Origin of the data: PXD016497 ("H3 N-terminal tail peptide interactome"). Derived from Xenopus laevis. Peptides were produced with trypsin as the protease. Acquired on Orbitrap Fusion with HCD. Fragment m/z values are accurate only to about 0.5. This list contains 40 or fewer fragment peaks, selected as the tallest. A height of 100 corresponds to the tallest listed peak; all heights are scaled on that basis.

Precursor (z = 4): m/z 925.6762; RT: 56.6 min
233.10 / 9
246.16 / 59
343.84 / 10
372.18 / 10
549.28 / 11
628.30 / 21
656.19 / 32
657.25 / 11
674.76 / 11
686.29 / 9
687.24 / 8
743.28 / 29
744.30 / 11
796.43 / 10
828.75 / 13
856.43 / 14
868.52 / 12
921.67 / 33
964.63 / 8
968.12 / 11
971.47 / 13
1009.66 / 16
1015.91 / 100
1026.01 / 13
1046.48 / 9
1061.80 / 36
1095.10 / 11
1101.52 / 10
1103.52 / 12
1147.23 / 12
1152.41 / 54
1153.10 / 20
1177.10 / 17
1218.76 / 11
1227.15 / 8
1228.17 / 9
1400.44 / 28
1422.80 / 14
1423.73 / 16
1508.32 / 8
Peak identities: 246.16 is y2 +AR, 549.28 is y5 +STD, 686.29 is y6 +H, 343.84 is y6(2+), 743.28 is y7 +G, 856.43 is y8 +I, 971.47 is y9 +D, 674.76 is y12(2+) +TFE, 1015.91 is y29(3+), 1147.23 is y32(3+) +EEH, 656.19 is b5, 1026.01 is b19(2+), 1061.80 is b20(2+) +A, 1227.15 is b23(2+) +TET, 1422.80 is b26(2+) +FED, 1152.41 is b32(3+), 1095.10 is y21-H2O(2+), 233.10 is a2, 628.30 is a5, 372.18 is b3-H2O or y7(2+), 657.25 is b5 M+1, 744.30 is y7 M+1
Interpretation: FLEEHPGGEEVLREQAGGDATETFEDIGHSTDAR
Assignment confidence: 90%
Formula: C156H235N45O60
Calculated monoisotopic mass: 3698.6721 Da
Explained intensity: 67%
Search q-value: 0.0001
Observed mass: 3698.676 Da